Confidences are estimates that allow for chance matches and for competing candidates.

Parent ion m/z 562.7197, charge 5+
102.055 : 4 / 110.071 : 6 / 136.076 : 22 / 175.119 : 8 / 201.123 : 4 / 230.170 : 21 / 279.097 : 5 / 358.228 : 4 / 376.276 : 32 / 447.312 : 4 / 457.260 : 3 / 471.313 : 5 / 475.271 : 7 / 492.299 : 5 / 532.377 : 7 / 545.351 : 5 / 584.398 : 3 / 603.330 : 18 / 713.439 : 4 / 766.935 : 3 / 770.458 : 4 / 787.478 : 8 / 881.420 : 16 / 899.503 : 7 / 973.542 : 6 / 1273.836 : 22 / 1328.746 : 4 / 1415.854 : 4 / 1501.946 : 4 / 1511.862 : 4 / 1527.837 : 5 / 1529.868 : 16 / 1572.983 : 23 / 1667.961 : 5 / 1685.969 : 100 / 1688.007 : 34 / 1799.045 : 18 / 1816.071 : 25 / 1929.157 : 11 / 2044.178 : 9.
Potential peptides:
#1 [+229.1629]-TGSQYDIQDAIDK[+229.1629]GLVDRK[+229.1629] (prob. 99%)
Mods: a TMT 6/10/11-plex tag on the N-terminus, a TMT 6/10/11-plex tag on K13 and a TMT 6/10/11-plex tag on K19; Formula: C114[13C]12H208N29[15N]3O39; Calculated mass: 2808.5590 Da; Mass error: +1.1 ppm; Backbone bonds with an ion: 11 of 18; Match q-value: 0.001; Protein match: Desmoplakin (DSP, P15924); Organism: Homo sapiens; Precursor neutral mass: 2808.562 Da; Residues whose order the peaks leave open: T1-S3, I11-D12, K13-D17
Assignments:
102.055 : 4 ? / 110.071 : 6 ? / 136.076 : 22 imm. Y / 175.119 : 8 ? / 201.123 : 4 ? / 230.170 : 21 tag ion / 279.097 : 5 internal-YD / 358.228 : 4 ? / 376.276 : 32 y1 / 447.312 : 4 ? / 457.260 : 3 b3-H2O / 471.313 : 5 ? / 475.271 : 7 b3 / 492.299 : 5 ? / 532.377 : 7 y2 / 545.351 : 5 ? / 584.398 : 3 ? / 603.330 : 18 b4 / 713.439 : 4 ? / 766.935 : 3 ? / 770.458 : 4 ? / 787.478 : 8 ? / 881.420 : 16 b6 / 899.503 : 7 ? / 973.542 : 6 ? / 1273.836 : 22 y7 / 1328.746 : 4 ? / 1415.854 : 4 ? / 1501.946 : 4 y9 / 1511.862 : 4 ? / 1527.837 : 5 ? / 1529.868 : 16 ? / 1572.983 : 23 y10 / 1667.961 : 5 ? / 1685.969 : 100 ? / 1688.007 : 34 y11 / 1799.045 : 18 y12-NH3 / 1816.071 : 25 y12 / 1929.157 : 11 y13 / 2044.178 : 9 y14.

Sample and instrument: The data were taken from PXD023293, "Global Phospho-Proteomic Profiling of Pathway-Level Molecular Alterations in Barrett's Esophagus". The sample was prepared from Homo sapiens. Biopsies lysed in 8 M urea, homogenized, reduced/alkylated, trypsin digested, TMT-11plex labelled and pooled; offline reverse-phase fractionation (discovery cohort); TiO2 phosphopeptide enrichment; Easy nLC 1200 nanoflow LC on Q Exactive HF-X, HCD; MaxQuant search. Conditions of this sample: material: esophageal biopsy; multiplexed: Barrett's esophagus, paired adjacent normal and non-Barrett's control biopsies. The protease here was trypsin. Instrument of acquisition: Q Exactive HF-X. Note that fragments of known charge are reported as if singly charged.